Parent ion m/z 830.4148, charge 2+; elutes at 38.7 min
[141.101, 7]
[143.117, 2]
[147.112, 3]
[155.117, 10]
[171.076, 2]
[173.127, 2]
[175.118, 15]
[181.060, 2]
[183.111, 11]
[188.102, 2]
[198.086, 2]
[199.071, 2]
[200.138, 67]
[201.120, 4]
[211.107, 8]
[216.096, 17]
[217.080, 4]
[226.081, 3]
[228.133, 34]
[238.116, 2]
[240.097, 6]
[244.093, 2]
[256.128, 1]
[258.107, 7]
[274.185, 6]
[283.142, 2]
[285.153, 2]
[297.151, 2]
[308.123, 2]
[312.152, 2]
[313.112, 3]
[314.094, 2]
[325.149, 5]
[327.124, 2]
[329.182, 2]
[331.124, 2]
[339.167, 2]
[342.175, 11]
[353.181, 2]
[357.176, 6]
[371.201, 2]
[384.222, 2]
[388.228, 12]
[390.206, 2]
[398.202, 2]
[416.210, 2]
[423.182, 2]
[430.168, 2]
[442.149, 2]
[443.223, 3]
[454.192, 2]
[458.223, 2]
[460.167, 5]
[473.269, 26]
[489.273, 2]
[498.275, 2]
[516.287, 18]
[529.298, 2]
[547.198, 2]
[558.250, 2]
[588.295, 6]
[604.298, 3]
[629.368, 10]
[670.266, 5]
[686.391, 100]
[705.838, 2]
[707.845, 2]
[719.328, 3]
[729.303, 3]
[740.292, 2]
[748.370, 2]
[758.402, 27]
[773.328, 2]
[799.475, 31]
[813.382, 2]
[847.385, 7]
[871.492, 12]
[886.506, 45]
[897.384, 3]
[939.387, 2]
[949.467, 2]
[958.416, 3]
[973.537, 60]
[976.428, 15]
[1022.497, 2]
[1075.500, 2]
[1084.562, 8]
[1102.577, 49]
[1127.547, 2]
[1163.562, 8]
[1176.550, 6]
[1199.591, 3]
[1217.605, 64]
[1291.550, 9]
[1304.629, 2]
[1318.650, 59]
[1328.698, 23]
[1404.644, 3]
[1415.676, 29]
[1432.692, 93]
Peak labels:
  175.118 y1+
  274.185 y2+
  388.228 y3+
  516.287 y4+
  629.368 y5+
  686.391 y6+
  799.475 y7+
  886.506 y8+
  973.537 y9+
  1102.577 y10+
  1217.605 y11+
  1318.650 y12+
  1432.692 y13+
  228.133 b2+
  342.175 b3+
  443.223 b4+
  558.250 b5+
  371.201 y3-NH3+
  498.275 y4-H2O+
  1084.562 y10-H2O+
  1199.591 y11-H2O+
  1415.676 y13-NH3+
  707.845 y13-H2O++
  211.107 b2-NH3+
  325.149 b3-NH3+
  670.266 b6-NH3+
  200.138 a2+
  188.102 int. NT-CO
  198.086 int. NT-H2O
  199.071 int. TD-H2O
  216.096 int. NT
  217.080 int. TD
  313.112 int. NTD-H2O
  329.182 int. INT
  331.124 int. NTD
  460.167 int. NTDE
Call: NINTDESSIGLQNVR [99%]
Modified residues: none; Theoretical neutral mass: 1658.8224 Da; Precursor error: -4.4 ppm; Matched intensity: 73%; Observed mass: 1658.815 Da; Specificity: one end was not made by the enzyme; Residues whose order the peaks leave open: N1-I2

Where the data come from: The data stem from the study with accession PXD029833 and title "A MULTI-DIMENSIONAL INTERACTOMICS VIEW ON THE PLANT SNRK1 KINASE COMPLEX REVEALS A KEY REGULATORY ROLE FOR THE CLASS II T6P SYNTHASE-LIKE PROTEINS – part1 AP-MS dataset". Material from Arabidopsis thaliana was analysed. The study maps the protein interaction landscape of the plant SnRK1 kinase complex in Arabidopsis. This part holds affinity purification–mass spectrometry runs of GSrhino-tagged SnRK1 subunits and interactors, expressed in cell cultures or seedlings, with some experiments using DSP cross-linking or digitonin. The enzyme used for digestion was trypsin.